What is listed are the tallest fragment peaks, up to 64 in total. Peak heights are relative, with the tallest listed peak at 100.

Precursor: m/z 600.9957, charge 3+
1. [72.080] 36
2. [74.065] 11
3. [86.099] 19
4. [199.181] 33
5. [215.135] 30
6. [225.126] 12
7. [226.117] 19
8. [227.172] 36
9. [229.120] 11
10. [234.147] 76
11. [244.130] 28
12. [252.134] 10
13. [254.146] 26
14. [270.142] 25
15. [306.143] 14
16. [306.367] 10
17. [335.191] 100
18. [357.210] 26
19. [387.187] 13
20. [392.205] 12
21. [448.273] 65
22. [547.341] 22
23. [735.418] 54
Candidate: ASLDKFFSAVSTVLTSK
Conf.: 90%
Chemical formula: C82H133N19O26 | Mass error: -0.9 ppm | Matched intensity: 63% | Cleavages seen: 6 of 16 | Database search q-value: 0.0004 | Precursor neutral mass: 1799.965 Da | Specificity: one end was not made by the enzyme | Stretches of unproven order: A1-D4, K5-V10, S11-T12, S16-K17
Peak assignments: 234.147 [y2], 335.191 [y3], 448.273 [y4], 547.341 [y5], 735.418 [y7], 387.187 [b4], 254.146 [b3-H2O], 306.143 [internal FSA], 357.210 [internal LDK], 72.080 [V immonium]

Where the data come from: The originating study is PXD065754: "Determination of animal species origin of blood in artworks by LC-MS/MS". Enzyme: trypsin. Analysis was carried out on timsTOF HT.